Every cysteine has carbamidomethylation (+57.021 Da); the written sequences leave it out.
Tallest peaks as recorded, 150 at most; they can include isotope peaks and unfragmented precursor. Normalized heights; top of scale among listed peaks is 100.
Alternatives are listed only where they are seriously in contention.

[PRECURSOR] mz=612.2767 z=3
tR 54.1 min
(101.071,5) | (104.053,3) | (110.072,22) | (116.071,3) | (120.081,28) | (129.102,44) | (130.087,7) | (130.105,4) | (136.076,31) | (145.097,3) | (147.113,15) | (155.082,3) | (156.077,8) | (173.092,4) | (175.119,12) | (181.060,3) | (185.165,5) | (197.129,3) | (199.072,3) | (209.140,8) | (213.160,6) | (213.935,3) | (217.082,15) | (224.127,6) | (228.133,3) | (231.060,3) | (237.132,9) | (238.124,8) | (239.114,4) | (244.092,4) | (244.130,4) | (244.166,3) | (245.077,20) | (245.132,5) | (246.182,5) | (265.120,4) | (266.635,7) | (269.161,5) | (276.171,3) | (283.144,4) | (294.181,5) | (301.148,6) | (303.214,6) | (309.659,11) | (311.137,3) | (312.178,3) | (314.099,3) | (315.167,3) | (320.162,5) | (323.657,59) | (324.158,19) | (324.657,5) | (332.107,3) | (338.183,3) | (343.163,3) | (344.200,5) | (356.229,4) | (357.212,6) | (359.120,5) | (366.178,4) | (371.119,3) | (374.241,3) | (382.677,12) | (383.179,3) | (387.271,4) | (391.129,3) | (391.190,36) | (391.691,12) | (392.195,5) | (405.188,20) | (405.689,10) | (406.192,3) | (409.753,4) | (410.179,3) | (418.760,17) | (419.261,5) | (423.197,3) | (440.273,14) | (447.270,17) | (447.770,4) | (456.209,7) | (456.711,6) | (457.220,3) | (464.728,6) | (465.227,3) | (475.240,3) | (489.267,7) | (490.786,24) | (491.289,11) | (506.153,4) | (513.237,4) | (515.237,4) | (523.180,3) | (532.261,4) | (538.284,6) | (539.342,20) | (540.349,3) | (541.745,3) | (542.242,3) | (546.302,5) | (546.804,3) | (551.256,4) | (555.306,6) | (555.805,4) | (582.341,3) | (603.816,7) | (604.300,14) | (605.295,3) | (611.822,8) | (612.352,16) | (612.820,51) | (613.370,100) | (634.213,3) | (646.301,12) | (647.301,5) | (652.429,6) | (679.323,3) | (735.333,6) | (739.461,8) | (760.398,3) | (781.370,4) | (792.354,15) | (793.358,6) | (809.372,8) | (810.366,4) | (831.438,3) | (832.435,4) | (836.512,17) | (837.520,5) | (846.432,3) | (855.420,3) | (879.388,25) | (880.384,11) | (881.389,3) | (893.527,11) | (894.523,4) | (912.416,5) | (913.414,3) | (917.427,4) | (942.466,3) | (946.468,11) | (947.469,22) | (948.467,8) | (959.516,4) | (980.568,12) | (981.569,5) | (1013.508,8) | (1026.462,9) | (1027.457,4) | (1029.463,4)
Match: HVTHGNYFSGMDDQVK (0.99)
Modifications: none | Formula: C79H115N23O26S | Mass error: -1.2 ppm | Bonds covered: 14 of 15 | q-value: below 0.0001 | Protein: Fascin (DPMN_023724, A0A9D4LMM8) | Position in protein: 106-121 | Measured neutral mass: 1833.808 Da | Order not shown by the fragments: H1-V2
Peak labels:
ion	m/z
b6++	323.66
y1-H2O	129.10
immonium Y	136.08
immonium F	120.08
y8	879.39
immonium H	110.07
b7++	405.19
b6++ 13C	324.16
y1	147.11
y7	792.35
y5	604.30
b6	646.30
y8 13C	880.38
b7++ 13C	405.69
b2	237.13
y9	1026.46
b7	809.37
b4++	238.12
a2	209.14
y1-NH3	130.09
y4	489.27
b5++	266.64
y6	735.33
y7 13C	793.36
y3-NH3	357.21
y2	246.18
immonium Q	101.07
b6 13C	647.30
internal DDQ	359.12
b6++ 13C2	324.66
y1-H2O 13C	130.11
y9 13C	1027.46
y3-H2O	356.23
a7	781.37
b5	532.26
b9-H2O++	513.24
immonium M	104.05
internal THGN	410.18
y3	374.24
internal SGMD	391.13
b10-H2O++	541.75
b7++ 13C2	406.19
y8 13C2	881.39
internal DQV	343.16
b4	475.24
b3	338.18
b10-H2O++ 13C	542.24

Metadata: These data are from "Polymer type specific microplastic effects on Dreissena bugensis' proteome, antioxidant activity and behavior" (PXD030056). Sample source (organism): Dreissena rostriformis bugensis. The protease here was trypsin. Mass spectrometer: Q Exactive HF-X.